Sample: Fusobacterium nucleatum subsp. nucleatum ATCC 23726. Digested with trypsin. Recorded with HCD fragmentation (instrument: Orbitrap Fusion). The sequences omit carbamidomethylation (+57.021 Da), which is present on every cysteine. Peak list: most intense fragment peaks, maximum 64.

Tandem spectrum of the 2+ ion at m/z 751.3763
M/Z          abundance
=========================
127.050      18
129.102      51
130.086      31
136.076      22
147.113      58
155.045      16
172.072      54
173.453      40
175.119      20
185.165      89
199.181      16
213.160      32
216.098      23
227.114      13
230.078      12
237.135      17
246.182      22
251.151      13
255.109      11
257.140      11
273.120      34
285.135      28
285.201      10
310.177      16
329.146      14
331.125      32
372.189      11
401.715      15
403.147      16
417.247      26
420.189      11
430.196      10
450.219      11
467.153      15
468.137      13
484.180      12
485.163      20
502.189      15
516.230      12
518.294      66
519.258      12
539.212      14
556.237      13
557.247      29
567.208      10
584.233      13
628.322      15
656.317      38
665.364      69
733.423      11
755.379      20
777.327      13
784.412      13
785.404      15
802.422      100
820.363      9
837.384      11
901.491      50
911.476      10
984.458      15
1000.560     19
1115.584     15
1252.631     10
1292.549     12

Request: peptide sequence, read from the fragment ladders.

The precursor, m/z 751.3763 with charge state 2+, has neutral mass 1500.738 Da.

Starting from water plus a proton (19.018), the y series reads from the C-terminus:
y1 147.113: +128.095 = K
y2 246.182: +99.069 = V
y4 417.247: +171.065 = a gap, perhaps G + N
y5 518.294: +101.047 = T
y6 665.364: +147.070 = F
y7 802.422: +137.058 = H
y8 901.491: +99.069 = V
y9 1000.560: +99.069 = V
y10 1115.584: +115.024 = D
Last y ion to whole peptide (MH+): 386.16 = an unread stretch

b ladder, starting at 1.007 for a proton, read from the N-terminus:
b2 172.072: +171.065 = a gap, perhaps G + N
b3 273.120: +101.048 = T
b5 502.189: +229.069 = a gap, perhaps D + N
b ion 837.384: +335.195 = an unread stretch
b ion 984.458: +147.074 = F

From b 273.120, y 1115.584 and the neutral mass: 114.05 = N

The steps fix [gap 171.065]TNDVVHFT[gap 171.065]VK, where a mass stands for residues that they leave open.

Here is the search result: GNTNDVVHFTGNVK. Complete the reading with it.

The gap of 171.065 is GN, calculated 171.064.
The gap of 171.065 is GN, calculated 171.064.
Total: 1500.732 Da calculated, 1500.738 Da from the precursor.

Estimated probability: 99%
Peak identities: y1 (147.113); y2 (246.182); y4 (417.247); y5 (518.294); y6 (665.364); y7 (802.422); y7^2+ (401.715); y8 (901.491); y9 (1000.560); y10 (1115.584); b2 (172.072); b3 (273.120); b5 (502.189); b8 (837.384); b9 (984.458); y1-H2O (129.102); y1-NH3 (130.086); y7-H2O (784.412); b2-NH3 (155.045); b3-H2O (255.109); b5-H2O (484.180); b5-NH3 (485.163); b6-NH3 (584.233); b8-NH3 (820.363); internal NT (216.098); internal ND (230.078); internal VH (237.135); internal HF-CO (257.140); internal HF (285.135); internal NDV (329.146); internal TND (331.125); internal TGNV (372.189); internal FTGN (420.189); internal TNDV (430.196)